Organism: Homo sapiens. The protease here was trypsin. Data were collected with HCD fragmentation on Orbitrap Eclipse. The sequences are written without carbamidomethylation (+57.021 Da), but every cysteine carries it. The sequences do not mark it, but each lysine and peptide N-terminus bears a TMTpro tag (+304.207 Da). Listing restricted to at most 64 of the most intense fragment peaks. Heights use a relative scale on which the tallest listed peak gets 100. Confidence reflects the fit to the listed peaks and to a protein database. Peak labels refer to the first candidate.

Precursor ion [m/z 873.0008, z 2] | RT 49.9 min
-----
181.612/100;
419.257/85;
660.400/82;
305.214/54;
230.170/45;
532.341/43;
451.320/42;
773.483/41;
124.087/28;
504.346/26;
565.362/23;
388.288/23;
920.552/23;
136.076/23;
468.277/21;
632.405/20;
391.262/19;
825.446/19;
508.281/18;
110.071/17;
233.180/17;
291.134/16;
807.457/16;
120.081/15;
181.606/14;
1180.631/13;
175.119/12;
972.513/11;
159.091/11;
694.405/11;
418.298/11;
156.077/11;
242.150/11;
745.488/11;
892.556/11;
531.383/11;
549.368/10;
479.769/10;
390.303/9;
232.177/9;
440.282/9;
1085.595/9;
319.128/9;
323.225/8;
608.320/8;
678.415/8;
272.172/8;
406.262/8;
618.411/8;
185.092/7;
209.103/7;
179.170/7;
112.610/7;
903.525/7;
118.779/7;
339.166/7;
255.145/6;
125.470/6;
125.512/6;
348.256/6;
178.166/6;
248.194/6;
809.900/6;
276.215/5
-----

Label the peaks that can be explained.
451.320 (y_1 +K), 565.362 (y_2 +N), 694.405 (y_3 +E), 825.446 (y_4 +M), 972.513 (y_5 +F), 1085.595 (y_6 +L), 419.257 (b_1 +N), 532.341 (b_2 +L), 660.400 (b_3 +Q), 773.483 (b_4 +L), 920.552 (b_5 +F), 1180.631 (b_7 +ME), 903.525 (b_5-NH3), 391.262 (a_1), 504.346 (a_2), 632.405 (a_3), 745.488 (a_4), 892.556 (a_5), 242.150 (int LQ), 120.081 (Imm-F), 305.214 (whole tag)

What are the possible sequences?
  NLQLFMENK: almost certain, 99%